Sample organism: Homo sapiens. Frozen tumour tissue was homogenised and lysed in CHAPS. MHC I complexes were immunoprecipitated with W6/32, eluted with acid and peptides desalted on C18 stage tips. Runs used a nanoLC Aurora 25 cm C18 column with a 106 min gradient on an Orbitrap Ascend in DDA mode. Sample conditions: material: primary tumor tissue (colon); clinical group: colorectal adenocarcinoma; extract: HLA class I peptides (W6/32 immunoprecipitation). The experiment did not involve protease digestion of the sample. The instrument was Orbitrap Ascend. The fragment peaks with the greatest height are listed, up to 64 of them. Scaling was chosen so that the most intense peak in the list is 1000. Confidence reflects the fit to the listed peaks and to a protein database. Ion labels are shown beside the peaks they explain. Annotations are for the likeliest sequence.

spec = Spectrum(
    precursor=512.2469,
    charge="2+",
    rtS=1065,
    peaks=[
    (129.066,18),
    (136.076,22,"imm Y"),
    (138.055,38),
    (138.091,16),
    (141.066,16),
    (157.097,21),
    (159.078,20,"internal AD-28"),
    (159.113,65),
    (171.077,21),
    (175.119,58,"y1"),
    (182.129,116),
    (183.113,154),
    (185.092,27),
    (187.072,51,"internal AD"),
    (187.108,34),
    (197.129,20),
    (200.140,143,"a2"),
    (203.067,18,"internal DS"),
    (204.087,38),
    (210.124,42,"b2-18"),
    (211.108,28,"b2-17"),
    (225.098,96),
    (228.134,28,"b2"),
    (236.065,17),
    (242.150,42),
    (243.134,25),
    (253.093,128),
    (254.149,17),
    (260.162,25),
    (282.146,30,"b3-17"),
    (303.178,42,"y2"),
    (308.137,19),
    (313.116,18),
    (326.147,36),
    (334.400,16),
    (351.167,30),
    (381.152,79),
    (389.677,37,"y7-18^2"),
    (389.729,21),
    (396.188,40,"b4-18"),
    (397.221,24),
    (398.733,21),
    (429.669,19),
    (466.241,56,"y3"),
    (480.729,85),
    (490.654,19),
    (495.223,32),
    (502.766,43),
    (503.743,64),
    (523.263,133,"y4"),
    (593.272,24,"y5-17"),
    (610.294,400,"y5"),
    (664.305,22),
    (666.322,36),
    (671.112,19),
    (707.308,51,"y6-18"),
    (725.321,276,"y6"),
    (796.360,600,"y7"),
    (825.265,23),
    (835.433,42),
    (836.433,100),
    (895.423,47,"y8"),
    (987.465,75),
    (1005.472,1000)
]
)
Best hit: QVADSGYQR [0.99]
PTMs: none
Theoretical neutral mass: 1022.4781 Da
Protein: Exocyst complex component 4 (EXOC4, Q96A65)